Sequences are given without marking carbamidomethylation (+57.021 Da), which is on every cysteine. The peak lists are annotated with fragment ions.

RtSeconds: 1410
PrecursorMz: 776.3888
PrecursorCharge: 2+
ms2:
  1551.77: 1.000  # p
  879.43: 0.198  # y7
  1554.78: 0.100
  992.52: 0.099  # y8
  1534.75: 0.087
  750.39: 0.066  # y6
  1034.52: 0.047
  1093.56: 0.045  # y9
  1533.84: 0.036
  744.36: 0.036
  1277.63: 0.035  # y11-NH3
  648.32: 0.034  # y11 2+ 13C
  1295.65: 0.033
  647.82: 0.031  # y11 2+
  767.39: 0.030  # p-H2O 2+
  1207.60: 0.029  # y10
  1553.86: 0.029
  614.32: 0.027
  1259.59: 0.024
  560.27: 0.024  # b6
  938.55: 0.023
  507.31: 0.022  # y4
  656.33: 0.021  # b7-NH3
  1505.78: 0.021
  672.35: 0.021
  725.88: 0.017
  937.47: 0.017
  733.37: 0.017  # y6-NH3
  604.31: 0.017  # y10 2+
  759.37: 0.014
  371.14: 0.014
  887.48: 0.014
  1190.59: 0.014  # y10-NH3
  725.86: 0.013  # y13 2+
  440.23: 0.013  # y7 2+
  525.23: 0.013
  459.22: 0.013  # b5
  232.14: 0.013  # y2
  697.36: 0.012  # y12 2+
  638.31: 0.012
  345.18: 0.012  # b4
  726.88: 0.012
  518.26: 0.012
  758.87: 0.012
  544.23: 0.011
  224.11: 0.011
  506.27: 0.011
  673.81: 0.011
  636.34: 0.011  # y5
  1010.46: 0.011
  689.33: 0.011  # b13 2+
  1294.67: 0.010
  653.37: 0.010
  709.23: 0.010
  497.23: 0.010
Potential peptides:
  TGVSNTLENEFKGR: 99%
Chemical formula: C65H106N20O24 | Matched intensity: 71% | Cleavages seen: 12 of 13 | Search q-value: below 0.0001 | Species: Escherichia coli | Observed mass: 1550.763 Da

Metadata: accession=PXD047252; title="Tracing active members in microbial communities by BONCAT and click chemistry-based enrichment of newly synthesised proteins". The study covers Saccharomyces cerevisiae and Escherichia coli str. K-12 substr. W3110. The sample: extract: newly synthesised protein eluate (amino acid-blocked streptavidin beads). The sample was digested using trypsin. Recorded on Bruker Daltonics timsTOF series.